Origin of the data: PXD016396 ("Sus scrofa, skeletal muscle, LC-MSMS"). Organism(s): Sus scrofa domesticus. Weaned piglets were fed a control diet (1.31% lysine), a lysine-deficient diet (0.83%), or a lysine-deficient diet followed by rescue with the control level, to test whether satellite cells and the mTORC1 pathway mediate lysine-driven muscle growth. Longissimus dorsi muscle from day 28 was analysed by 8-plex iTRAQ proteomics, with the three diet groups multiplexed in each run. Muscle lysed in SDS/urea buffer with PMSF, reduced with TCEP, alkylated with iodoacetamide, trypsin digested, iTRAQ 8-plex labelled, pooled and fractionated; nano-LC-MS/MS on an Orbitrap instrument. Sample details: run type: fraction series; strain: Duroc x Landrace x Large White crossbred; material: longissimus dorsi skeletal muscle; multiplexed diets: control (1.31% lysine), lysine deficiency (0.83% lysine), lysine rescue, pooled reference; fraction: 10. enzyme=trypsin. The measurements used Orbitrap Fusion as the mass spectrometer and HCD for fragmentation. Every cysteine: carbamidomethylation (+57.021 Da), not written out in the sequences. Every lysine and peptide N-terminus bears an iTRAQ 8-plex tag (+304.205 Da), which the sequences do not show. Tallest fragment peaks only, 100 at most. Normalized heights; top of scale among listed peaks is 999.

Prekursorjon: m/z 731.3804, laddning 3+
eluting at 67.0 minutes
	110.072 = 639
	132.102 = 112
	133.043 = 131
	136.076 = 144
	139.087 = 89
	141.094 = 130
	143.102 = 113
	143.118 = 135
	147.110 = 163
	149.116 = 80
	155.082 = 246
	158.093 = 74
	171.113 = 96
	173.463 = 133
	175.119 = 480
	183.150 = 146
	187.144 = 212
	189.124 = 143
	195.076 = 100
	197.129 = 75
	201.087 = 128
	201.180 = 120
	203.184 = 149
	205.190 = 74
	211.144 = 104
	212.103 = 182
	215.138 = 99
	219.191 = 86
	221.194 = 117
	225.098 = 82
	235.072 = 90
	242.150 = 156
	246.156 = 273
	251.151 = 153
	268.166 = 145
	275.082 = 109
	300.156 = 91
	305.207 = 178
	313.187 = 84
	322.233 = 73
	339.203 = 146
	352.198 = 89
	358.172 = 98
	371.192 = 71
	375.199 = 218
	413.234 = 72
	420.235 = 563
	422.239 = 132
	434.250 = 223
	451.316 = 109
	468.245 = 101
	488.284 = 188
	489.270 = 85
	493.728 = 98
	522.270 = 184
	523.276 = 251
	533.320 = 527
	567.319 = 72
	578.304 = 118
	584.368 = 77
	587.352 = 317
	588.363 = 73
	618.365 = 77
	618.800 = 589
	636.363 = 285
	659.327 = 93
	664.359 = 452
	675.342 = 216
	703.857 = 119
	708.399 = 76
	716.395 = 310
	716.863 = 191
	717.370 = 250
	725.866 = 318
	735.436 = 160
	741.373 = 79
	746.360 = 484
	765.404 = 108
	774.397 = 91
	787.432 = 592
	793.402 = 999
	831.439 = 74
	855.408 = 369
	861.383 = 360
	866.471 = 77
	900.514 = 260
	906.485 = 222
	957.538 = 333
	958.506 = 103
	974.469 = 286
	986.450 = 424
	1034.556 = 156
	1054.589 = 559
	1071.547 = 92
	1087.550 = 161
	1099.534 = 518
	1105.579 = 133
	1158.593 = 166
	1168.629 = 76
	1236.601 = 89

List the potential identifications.
DLMELQALIDSHFEAR, 99%

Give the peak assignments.
793.402: b4+, 110.072: imm. H, 420.235: b1+, 533.320: b2+, 746.360: y6+, 175.119: y1+, 664.359: b3+, 861.383: y7+, 974.469: y8+, 636.363: a3+, 246.156: y2+, 906.485: b5+, 375.199: y3+, 522.270: y4+, 1158.593: y10+, 1087.550: y9+, 1034.556: b6+, 1105.579: b7+, 358.172: y3-NH3+, 659.327: y5+, 313.187: internal LQA, 158.093: y1-NH3+, 371.192: internal ELQ

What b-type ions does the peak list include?
b1, b2, b3, b4, b5, b6 and b7.

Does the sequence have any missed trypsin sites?
The peptide contains none.

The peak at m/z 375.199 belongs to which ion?
The peak at m/z 375.199 comes from y3+, that is, the last 3 residues (EAR), charge 1+.

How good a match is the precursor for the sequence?
Taking 731.3823 as the calculated m/z, the error equals -2.6 ppm.